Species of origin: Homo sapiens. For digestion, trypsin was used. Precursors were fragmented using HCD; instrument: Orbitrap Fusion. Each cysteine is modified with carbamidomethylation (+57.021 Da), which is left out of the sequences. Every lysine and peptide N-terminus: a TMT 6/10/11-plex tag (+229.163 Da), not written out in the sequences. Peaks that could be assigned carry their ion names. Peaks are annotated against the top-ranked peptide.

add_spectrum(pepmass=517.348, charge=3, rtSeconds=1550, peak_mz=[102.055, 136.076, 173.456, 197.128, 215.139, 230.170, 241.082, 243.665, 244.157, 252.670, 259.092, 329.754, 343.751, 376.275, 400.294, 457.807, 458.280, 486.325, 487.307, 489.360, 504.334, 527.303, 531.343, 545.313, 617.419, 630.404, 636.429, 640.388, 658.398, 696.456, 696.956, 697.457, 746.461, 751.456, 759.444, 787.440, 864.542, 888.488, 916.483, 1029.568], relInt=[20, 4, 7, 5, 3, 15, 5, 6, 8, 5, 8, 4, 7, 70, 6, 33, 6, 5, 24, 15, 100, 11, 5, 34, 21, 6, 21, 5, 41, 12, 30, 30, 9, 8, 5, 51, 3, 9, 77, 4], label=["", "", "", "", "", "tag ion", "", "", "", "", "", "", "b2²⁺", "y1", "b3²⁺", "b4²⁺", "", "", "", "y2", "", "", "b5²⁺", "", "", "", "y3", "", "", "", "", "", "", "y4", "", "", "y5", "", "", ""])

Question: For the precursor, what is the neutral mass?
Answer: 1549.022 Da, found by subtracting 1.00728 from the m/z and multiplying the difference by 3.

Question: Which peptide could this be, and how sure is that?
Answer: {"KVIDFIK": "99%"}

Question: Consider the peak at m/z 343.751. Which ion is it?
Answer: mz=343.751; ion=b2²⁺; description=the first 2 residues (KV), charge 2+

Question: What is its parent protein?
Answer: Izumo sperm-egg fusion protein 1 (IZUMO1, Q8IYV9), residues 317 to 323.

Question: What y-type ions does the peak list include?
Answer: y1, y2, y3, y4 and y5.

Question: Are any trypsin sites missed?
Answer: Missed sites: 1, after K1.